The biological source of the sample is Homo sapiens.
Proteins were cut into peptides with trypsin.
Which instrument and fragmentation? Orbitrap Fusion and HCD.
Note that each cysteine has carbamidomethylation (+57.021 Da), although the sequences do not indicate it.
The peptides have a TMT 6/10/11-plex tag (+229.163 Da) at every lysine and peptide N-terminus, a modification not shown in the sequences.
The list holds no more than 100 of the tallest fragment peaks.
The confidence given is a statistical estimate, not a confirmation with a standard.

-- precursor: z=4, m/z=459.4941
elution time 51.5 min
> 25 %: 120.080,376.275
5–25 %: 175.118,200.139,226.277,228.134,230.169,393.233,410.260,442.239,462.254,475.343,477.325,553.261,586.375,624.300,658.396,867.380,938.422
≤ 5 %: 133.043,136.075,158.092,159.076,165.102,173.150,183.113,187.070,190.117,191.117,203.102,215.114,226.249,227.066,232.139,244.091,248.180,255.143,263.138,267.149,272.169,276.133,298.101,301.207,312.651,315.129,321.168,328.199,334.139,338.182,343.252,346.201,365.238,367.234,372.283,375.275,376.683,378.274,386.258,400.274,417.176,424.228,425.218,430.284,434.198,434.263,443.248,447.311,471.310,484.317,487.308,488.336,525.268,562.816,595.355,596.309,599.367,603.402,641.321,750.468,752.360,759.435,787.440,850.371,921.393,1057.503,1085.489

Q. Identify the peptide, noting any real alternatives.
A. YCAQDAFFQVK
Estimated confidence: high, 99%

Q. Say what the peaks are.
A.
imm(F): 120.08
imm(C(cam)): 133.04
imm(Y): 136.08
int. DA-CO: 159.08
int. DA: 187.07
int. QV-CO: 200.14
int. QV: 228.13
tag ion: 230.17
int. QD: 244.09
int. FQ: 276.13
int. AQD: 315.13
int. DAF: 334.14
a1: 365.24
y1: 376.28
b1: 393.23
y2: 475.34
a2: 525.27
b2: 553.26
y3-NH3: 586.38
a3: 596.31
y3: 603.40
b3: 624.30
y4: 750.47
b4: 752.36
b5: 867.38
b6-NH3: 921.39
b6: 938.42
b7: 1085.49

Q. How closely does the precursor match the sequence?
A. The expected m/z is 459.4945, making the error -0.9 ppm.